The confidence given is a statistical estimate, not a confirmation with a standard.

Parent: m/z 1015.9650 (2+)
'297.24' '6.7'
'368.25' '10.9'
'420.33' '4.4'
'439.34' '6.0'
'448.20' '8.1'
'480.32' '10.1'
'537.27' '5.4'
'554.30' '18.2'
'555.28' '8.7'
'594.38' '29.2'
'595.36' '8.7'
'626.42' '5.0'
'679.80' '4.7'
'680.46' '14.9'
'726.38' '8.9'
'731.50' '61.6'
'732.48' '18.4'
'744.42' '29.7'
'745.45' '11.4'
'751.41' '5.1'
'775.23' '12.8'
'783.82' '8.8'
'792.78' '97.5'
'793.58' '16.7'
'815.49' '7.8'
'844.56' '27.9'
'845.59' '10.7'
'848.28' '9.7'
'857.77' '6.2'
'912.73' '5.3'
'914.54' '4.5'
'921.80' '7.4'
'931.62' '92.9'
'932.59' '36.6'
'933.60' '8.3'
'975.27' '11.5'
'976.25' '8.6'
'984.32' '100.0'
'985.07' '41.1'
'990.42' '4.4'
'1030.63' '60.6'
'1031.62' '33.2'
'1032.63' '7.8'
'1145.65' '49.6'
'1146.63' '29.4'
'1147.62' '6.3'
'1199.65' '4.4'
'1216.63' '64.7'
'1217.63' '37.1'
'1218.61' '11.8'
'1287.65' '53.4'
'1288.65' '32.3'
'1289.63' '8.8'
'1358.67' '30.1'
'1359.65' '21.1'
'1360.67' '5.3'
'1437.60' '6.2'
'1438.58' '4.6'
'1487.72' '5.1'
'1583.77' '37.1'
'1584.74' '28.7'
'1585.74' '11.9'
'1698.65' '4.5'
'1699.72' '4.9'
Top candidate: (+42.01)-M(+15.99)EEPQAAADVSLHNFSAR (99%)
Molecular formula: C85H131N25O31S | Monoisotopic mass: 2029.9164 Da | Mass error: -0.4 ppm | Share of listed intensity explained: 74% | Cleavages seen: 13 of 17 | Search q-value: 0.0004 | Precursor neutral mass: 2029.915 Da | Residues the ladder does not order: P4-Q5, S16-R18
Fragment assignments: {"480.32": "y4", "594.38": "y5", "731.50": "y6", "844.56": "y7", "931.62": "y8", "1030.63": "y9", "1145.65": "y10", "1216.63": "y11", "1287.65": "y12", "1358.67": "y13", "679.80": "y13^2+", "1583.77": "y15", "792.78": "y15^2+", "921.80": "y17^2+", "448.20": "b3", "744.42": "b6", "815.49": "b7", "1437.60": "b13", "1698.65": "b15", "914.54": "y8-17", "1199.65": "y11-17", "848.28": "y16-18^2+", "912.73": "y17-18^2+", "726.38": "b6-18", "420.33": "a3", "595.36": "y5 M+1", "732.48": "y6 M+1", "745.45": "b6 M+1", "845.59": "y7 M+1", "932.59": "y8 M+1", "1031.62": "y9 M+1", "1146.63": "y10 M+1", "1217.63": "y11 M+1", "1288.65": "y12 M+1", "1359.65": "y13 M+1", "1438.58": "b13 M+1", "1584.74": "y15 M+1", "1699.72": "b15 M+1"}

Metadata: Source species: Rattus rattus. Recorded for this sample: material: INS-1E insulinoma cells; strain: INS-1E. Protease for the digest: trypsin. Peptides were fragmented with CID and the spectra were recorded on LTQ Orbitrap Velos. Fragment tolerance: 0.5 m/z.